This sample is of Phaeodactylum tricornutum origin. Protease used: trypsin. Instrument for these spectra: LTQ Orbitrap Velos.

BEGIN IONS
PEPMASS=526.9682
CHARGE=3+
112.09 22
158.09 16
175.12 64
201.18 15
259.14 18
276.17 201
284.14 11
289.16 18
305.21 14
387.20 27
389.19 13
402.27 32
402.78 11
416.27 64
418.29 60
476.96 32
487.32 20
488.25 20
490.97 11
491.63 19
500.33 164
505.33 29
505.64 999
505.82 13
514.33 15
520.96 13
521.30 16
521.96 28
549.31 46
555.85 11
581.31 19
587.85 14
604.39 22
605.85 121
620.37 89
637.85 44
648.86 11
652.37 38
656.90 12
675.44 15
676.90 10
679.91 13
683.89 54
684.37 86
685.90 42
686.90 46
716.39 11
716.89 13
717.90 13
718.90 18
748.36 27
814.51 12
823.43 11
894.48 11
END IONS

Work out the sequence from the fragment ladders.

Precursor: m/z 526.9682; charge: 3+; neutral mass: 1577.883 Da.

y-ion ladder, read starting at the C-terminus, from H2O plus a proton (19.018):
y1 175.12: +156.10 = R
y2 276.17: +101.05 = T
y(n) 748.36: +472.19 = residues left unassigned
Final y -> MH+: 830.53 = residues left unassigned

b series from the N-terminal end, starting value H+ (1.007):
b1 418.29: +417.28 = L/I with the terminal +304.21
b2 505.33: +87.04 = S
b3 604.39: +99.06 = V
b4 675.44: +71.05 = A

Given the precursor mass, the b ion at 675.44 and the y ion at 748.36 break bonds that are 156.10 apart: R

Reading, N- to C-terminus: (+304.21)-LSVAR<472.19>TR (unresolved stretches are given as masses). Leu and Ile weigh the same, so both are written L.

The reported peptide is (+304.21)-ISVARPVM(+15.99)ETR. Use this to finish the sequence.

The gap of 472.19 is PVM(+15.99)E, calculated 472.199.
The peptide's calculated mass is 1577.887 Da.

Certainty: 0.99
Assigned peaks:
mz,ion
175.12,y1
276.17,y2
748.36,y6
488.25,y8^2+
581.31,y10^2+
418.29,b1
505.33,b2
604.39,b3
675.44,b4
416.27,b5^2+
514.33,b7^2+
587.85,b8^2+
652.37,b9^2+
158.09,y1-NH3
259.14,y2-NH3
387.20,y3-H2O
684.37,y6-CH4SO
549.31,y10-CH4SO^2+
487.32,b2-H2O
814.51,b5-NH3
505.82,b7-NH3^2+
505.64,p-CH4SO^3+
520.96,p-H2O^3+
521.30,p-NH3^3+
112.09,imm(R-NH3)